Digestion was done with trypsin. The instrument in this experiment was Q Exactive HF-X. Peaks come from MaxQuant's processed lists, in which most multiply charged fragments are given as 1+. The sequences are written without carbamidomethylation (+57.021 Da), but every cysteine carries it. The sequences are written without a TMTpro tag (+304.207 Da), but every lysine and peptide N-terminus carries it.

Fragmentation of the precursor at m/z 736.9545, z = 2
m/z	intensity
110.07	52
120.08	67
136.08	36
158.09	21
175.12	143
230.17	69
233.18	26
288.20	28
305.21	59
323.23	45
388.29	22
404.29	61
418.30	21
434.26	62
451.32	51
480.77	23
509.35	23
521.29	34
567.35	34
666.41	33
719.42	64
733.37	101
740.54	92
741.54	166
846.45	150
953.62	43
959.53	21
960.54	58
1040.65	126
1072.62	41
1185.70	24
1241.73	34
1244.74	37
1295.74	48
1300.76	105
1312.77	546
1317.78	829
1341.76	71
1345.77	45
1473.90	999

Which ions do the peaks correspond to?
y1-NH3 = 158.09 | y1 = 175.12 | y2 = 288.20 | tag ion = 305.21 | b1 = 434.26 | b2 = 521.29 | b4 = 733.37 | y6 = 740.54 | b5 = 846.45 | b6 = 959.53 | b7 = 1072.62 | b8 = 1185.70

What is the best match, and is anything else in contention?
ESPDLLLLLR
Match probability: 99%

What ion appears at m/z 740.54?
The ion at m/z 740.54 is y6, corresponding to the last 6 residues (LLLLLR), charge 1+.

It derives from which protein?
Negative elongation factor B (NELFB, A0A9F2QVV3), residues 334 to 343.